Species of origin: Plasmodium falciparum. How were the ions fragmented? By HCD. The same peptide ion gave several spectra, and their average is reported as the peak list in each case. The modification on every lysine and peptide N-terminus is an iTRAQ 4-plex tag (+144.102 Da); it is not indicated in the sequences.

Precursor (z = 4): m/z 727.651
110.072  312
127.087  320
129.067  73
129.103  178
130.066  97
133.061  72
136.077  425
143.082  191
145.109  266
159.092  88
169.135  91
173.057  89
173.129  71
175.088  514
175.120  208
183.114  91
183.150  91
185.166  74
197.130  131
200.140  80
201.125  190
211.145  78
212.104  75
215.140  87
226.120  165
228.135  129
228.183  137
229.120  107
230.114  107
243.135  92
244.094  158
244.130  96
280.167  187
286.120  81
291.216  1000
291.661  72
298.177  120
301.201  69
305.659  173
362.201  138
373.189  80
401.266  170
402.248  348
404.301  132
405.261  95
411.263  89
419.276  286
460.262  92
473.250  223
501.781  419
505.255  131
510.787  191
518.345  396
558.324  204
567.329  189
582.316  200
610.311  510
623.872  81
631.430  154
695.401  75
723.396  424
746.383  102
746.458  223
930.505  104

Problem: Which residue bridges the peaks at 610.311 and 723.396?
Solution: The spacing of 113.085 matches leucine or isoleucine (L/I), whose residue mass is 113.084.

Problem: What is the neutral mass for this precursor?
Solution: Taking the proton mass 1.00728 off the m/z and then multiplying by 4 gives 2906.575 Da.

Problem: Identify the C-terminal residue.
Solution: Lysine (K)

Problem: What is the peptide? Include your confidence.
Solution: DVNHLPVTLLW[Oxidation]TQAGDQLDIVQK
Estimated confidence: confident
Other possibilities: none

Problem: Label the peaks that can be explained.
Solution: immonium H 110.072, AG internal 129.067, tag ion 145.109, immonium W 159.092, PV-CO internal 169.135, GD internal 173.057, VT-CO internal 173.129, VT-H2O internal 183.114, LP-CO internal 183.150, PV internal 197.130, VQ-CO internal 200.140, VT internal 201.125, LP internal 211.145, TQ-H2O internal 212.104, TL internal 215.140, VQ internal 228.135, LD internal 229.120, TQ internal 230.114, DQ internal 244.094, PVT-H2O internal 280.167, y1+ 291.216, PVT internal 298.177, b4++ 305.659, b5++ 362.201, y2-H2O+ 401.266, y2-NH3+ 402.248, LPVT internal 411.263, y2+ 419.276, b7++ 460.262, b3+ 473.250, b8-H2O++ 501.781, b8++ 510.787, y3+ 518.345, b9-H2O++ 558.324, b9++ 567.329, a4+ 582.316, b4+ 610.311, b10++ 623.872, y4+ 631.430, a5+ 695.401, b5+ 723.396, y5+ 746.458

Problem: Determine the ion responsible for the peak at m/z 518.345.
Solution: For m/z 518.345, the assignment is y3+: the last 3 residues (VQK), charge 1+.